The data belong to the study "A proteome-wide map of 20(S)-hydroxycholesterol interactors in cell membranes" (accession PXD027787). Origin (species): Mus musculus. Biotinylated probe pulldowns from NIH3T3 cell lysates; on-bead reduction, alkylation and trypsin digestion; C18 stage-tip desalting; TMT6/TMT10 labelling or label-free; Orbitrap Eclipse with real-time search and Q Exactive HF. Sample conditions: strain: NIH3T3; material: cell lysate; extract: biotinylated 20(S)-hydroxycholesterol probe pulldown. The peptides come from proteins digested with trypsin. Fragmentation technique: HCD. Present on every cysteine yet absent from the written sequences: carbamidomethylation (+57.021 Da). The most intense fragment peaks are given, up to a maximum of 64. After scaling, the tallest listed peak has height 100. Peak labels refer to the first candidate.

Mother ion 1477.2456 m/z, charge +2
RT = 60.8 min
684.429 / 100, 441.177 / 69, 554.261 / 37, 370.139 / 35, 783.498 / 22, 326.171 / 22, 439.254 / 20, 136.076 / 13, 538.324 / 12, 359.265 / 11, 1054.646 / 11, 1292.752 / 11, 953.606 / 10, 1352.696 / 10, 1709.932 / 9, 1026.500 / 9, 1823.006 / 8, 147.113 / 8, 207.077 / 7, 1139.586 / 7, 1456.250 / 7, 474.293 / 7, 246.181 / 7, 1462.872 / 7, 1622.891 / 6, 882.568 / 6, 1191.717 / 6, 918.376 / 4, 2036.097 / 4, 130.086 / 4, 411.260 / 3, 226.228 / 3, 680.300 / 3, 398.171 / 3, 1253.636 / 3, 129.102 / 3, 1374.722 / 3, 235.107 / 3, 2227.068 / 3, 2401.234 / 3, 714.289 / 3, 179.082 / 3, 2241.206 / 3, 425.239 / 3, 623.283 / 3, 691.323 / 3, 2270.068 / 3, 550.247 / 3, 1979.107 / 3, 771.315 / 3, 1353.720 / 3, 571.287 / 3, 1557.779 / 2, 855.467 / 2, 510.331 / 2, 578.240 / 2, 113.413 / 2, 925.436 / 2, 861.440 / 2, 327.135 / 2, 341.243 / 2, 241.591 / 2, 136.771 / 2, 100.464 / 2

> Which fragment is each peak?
{"129.102": "y1-H2O", "130.086": "y1-NH3", "136.076": "immonium Y", "147.113": "y1", "179.082": "a1", "207.077": "b1", "235.107": "YA internal", "246.181": "y2", "326.171": "PLD internal", "359.265": "y3", "370.139": "b2", "425.239": "VPLD internal", "439.254": "PLDL internal", "441.177": "b3", "474.293": "y4", "538.324": "PLDLV internal", "554.261": "b4", "684.429": "y6", "714.289": "b5", "771.315": "b6", "783.498": "y7", "855.467": "y16^2+", "882.568": "y8", "918.376": "b7", "953.606": "y9", "1054.646": "y10", "1191.717": "y11", "1292.752": "y12", "1462.872": "y14", "1622.891": "y15", "1709.932": "y16", "1823.006": "y17", "1979.107": "y19", "2036.097": "y20", "2270.068": "b21"}

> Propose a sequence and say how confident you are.
[+43.0058]-YYALCGFGGVLSCGLTHTAVVPLDLVK (90%)

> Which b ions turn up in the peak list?
b1, b2, b3, b4, b5, b6, b7 and b21.

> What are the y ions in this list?
y1, y2, y3, y4, y6, y7, y8, y9, y10, y11, y12, y14, y15, y16, y17, y19 and y20.